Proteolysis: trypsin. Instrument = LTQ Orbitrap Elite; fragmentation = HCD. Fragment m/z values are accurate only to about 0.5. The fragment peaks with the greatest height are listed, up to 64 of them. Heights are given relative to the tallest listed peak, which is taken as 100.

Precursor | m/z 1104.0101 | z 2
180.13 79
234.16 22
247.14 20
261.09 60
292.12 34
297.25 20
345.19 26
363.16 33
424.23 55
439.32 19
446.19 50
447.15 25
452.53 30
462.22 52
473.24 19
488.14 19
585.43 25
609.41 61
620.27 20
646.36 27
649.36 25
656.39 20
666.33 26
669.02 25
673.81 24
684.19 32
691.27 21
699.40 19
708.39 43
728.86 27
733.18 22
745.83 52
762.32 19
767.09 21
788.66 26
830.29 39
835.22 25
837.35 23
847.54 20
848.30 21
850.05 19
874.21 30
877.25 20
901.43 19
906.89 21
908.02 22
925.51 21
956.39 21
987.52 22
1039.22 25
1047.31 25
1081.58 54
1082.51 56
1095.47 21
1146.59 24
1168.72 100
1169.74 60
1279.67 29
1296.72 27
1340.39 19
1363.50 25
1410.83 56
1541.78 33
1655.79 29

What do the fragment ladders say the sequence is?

The neutral mass of the precursor (m/z 1104.0101, 2+) is 2206.006 Da.

We read the y series from the C-terminus, starting from water plus a proton (19.018):
y2 234.16: +215.14 = a gap that could be K/Q + S, or N + T
y3 363.16: +129.00 = E
y4 462.22: +99.06 = V
y5 609.41: +147.19 = F
y6 708.39: +98.98 = V
y7 837.35: +128.96 = E
y9 1081.58: +244.23 = a gap that could be D + E, or F + P, or L/I + M, or M(+15.99) + P
y10 1168.72: +87.14 = S
y11 1296.72: +128.00 = K/Q
y12 1410.83: +114.11 = N
y13 1541.78: +130.95 = M
y14 1655.79: +114.01 = N
MH+ - last y ion: 551.22 = a gap that this step does not resolve

From the N-terminus, the b series, with one proton (1.007) as its origin:
b2 261.09: +260.08 = a gap that could be E + M, or F + L/I, or L/I + M(+15.99), or P + Y
b3 424.23: +163.14 = Y
b5 666.33: +242.10 = a gap that could be E + L/I, or K/Q + N

Across the two ladders, b 424.23 to the complement of y 1655.79: 128.00 = K/Q

So far the sequence reads {260.08}Y(K/Q)NMN(K/Q)S{244.23}EVFVE{215.14}, with masses in place of the unread parts.

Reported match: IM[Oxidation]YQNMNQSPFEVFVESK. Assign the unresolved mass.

- IM[Oxidation]: calculated 260.119, observed 260.08
- PF: calculated 244.121, observed 244.23
- SK: calculated 215.127, observed 215.14
Peptide mass: 2206.007 Da (calculated).

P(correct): 99%
Interpreted peaks:
y2: 234.16
y3: 363.16
y4: 462.22
y5: 609.41
y6: 708.39
y7: 837.35
y9: 1081.58
y10: 1168.72
y11: 1296.72
y12: 1410.83
y13: 1541.78
y14: 1655.79
b2: 261.09
b3: 424.23
b5: 666.33
y3-H2O: 345.19
y11-NH3: 1279.67
b5-NH3: 649.36
y10 iso1: 1169.74